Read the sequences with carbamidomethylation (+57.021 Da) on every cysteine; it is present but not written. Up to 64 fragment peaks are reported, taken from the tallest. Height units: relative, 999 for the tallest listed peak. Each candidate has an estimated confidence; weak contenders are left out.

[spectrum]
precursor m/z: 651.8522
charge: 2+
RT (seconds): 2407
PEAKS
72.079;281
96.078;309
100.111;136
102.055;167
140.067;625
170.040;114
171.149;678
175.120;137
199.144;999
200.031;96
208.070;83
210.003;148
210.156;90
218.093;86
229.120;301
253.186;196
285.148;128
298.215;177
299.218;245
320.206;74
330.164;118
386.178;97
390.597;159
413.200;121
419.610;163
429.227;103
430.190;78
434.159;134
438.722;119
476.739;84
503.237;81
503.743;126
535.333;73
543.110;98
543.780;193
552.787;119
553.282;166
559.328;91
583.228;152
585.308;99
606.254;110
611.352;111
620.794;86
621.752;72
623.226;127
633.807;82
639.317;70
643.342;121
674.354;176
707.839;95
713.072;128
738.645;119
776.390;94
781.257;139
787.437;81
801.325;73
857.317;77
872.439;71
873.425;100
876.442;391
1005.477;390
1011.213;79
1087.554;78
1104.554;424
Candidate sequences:
- VVVETTDEAALR	very high
Chemical formula: C55H95N15O21; Error: +5.5 ppm; Explained intensity: 47%; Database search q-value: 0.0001; Taxon: Haloferax mediterranei; Order not shown by the fragments: A9-L11
Peak labels: 199.14 b2, 171.15 a2, 1104.55 y10, 876.44 y8, 1005.48 y9, 229.12 int VE, 72.08 immonium V, 543.78 y10-H2O^2, 298.22 b3, 674.35 y6, 102.06 immonium E, 175.12 y1, 643.34 precursor-NH3^2, 552.79 y10^2, 438.72 y8^2, 611.35 b6-H2O, 873.43 b8, 559.33 y5, 503.24 y9^2

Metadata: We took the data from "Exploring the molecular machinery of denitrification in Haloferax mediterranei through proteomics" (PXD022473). Origin (species): Haloferax mediterranei ATCC 33500. Sample details: strain: R-4 (ATCC 33500); material: membrane fraction (detergent micelles); genotype: wild type; treatment: anaerobic with 50 mM nitrate (denitrifying); time: 6 days anaerobic incubation; medium: 20% salt water with 0.5% yeast extract; extract: Triton X-100 solubilised membrane proteins; method: reversed-phase peptide LC, positive ESI QTOF, Auto MS/MS. The proteins had been digested by trypsin. Frag. method: CID.